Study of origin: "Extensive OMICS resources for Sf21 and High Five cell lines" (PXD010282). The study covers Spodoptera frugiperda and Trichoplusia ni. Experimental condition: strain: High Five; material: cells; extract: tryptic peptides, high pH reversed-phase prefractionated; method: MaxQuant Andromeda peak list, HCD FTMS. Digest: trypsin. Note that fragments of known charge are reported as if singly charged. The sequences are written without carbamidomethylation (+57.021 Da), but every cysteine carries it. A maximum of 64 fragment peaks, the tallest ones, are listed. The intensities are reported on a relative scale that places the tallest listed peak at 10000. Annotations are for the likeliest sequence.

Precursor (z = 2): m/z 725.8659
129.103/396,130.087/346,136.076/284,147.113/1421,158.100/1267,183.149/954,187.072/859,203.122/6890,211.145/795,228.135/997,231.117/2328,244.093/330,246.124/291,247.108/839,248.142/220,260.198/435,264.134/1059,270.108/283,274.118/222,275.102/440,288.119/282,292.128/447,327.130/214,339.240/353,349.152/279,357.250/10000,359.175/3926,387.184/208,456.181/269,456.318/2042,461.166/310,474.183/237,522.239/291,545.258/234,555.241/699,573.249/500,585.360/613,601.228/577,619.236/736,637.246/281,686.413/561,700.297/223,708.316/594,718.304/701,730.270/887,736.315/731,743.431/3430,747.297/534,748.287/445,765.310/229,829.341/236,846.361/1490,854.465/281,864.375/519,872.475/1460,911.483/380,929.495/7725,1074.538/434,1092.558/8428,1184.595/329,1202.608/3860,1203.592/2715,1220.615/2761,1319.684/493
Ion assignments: 147.113 (y1 +K), 260.198 (y2 +I), 357.250 (y3 +P), 456.318 (y4 +V), 585.360 (y5 +E), 686.413 (y6 +T), 743.431 (y7 +G), 872.475 (y8 +E), 929.495 (y9 +G), 1092.558 (y10 +Y), 1220.615 (y11 +Q), 1319.684 (y12 +V), 231.117 (b2 +MV), 359.175 (b3 +Q), 522.239 (b4 +Y), 129.103 (y1-H2O), 130.087 (y1-NH3), 339.240 (y3-H2O), 854.465 (y8-H2O), 911.483 (y9-H2O), 1202.608 (y11-H2O), 1203.592 (y11-NH3), 203.122 (a2), 183.149 (internal PI-CO), 187.072 (internal GE), 211.145 (internal PI), 228.135 (internal VQ), 244.093 (internal GEG), 264.134 (internal QY-CO), 270.108 (internal EGT-H2O), 288.119 (internal EGT), 292.128 (internal QY), 349.152 (internal QYG), 136.076 (Y immonium)
Interpretation: MVQYGEGTEVPIK (prob. 99%)
Modifications: none
Elemental formula: C64H103N15O21S
Monoisotopic mass: 1449.7174 Da
Error: -0.1 ppm
Explained intensity: 82%
Observed mass: 1449.717 Da
Residues the ladder does not order: none